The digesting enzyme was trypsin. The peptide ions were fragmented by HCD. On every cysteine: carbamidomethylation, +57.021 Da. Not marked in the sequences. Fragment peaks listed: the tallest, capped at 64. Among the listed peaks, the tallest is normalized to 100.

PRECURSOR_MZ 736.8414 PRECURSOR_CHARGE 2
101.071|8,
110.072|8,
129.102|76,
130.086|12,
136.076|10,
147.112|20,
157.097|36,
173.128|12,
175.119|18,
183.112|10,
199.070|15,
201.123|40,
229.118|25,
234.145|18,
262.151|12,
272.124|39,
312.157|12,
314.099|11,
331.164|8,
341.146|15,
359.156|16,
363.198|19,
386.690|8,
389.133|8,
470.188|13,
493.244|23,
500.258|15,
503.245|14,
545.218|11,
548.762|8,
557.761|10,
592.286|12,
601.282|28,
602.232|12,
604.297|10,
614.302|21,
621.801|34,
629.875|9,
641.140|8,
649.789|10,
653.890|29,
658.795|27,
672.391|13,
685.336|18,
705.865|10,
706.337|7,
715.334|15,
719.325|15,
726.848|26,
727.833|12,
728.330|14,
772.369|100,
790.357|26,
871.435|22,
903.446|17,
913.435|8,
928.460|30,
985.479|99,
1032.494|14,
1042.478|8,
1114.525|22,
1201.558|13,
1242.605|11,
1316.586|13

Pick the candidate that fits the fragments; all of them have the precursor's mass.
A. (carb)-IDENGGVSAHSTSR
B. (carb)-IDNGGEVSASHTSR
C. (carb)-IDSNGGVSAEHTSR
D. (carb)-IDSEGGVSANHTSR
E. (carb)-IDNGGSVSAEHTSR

Answer: D

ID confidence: 99%
Marked peaks: 175.119 (y1); 262.151 (y2); 363.198 (y3); 500.258 (y4); 614.302 (y5); 685.336 (y6); 772.369 (y7); 386.690 (y7^2+); 871.435 (y8); 928.460 (y9); 985.479 (y10); 493.244 (y10^2+); 1114.525 (y11); 557.761 (y11^2+); 1201.558 (y12); 601.282 (y12^2+); 1316.586 (y13); 658.795 (y13^2+); 157.097 (b1); 272.124 (b2); 359.156 (b3); 545.218 (b5); 649.789 (b13^2+); 548.762 (y11-H2O^2+); 341.146 (b3-H2O); 470.188 (b4-H2O); 129.102 (a1); 331.164 (a3); 727.833 (parent-H2O^2+); 728.330 (parent-NH3^2+); 389.133 (int(DSEG)); 110.072 (Imm-H)